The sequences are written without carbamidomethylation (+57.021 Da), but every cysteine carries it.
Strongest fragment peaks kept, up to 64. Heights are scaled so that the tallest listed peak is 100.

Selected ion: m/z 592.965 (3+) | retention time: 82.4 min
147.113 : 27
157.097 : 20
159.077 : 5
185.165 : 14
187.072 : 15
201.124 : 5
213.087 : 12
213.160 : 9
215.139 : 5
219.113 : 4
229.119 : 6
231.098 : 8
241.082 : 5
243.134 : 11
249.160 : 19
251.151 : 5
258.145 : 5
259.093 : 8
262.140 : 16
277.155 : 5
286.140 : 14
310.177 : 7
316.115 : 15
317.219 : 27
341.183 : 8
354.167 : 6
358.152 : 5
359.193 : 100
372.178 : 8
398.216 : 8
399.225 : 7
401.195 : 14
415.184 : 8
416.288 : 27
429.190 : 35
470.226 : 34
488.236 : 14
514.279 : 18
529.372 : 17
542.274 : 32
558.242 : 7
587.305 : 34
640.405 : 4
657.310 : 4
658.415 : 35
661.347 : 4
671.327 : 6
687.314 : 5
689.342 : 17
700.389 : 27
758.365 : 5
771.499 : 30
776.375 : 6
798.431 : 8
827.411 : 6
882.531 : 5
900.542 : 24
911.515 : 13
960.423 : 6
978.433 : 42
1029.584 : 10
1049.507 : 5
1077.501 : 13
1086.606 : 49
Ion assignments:
147.113  y1
262.140  y2
359.193  y3
488.236  y4
587.305  y5
700.389  y6
429.190  b4
542.274  b5
689.342  b6
776.375  b7
978.433  b9
1077.501  b10
341.183  y3-H2O
470.226  y4-H2O
671.327  b6-H2O
960.423  b9-H2O
401.195  a4
514.279  a5
661.347  a6
1049.507  a10
185.165  int VI-CO
201.124  int VE-CO
213.087  int PD
213.160  int VI
229.119  int VE
251.151  int HI
358.152  int GYH
ID: AGYHIFSSDVIVEPDK 0.35; else AGYHIFSSDVLVEPDK 0.30; else AGYHLFSSDVLVEPDK 0.30
These differ only by I and L, which have the same mass.

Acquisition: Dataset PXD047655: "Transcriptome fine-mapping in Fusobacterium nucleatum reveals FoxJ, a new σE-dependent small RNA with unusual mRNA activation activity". The sample was sourced from Fusobacterium nucleatum subsp. nucleatum ATCC 23726. Recorded for this sample: strain: ATCC 23726; material: cells; genome: NZ_CP028109.1. Proteolysis: trypsin. Fragmentation by HCD; spectra measured on Orbitrap Fusion.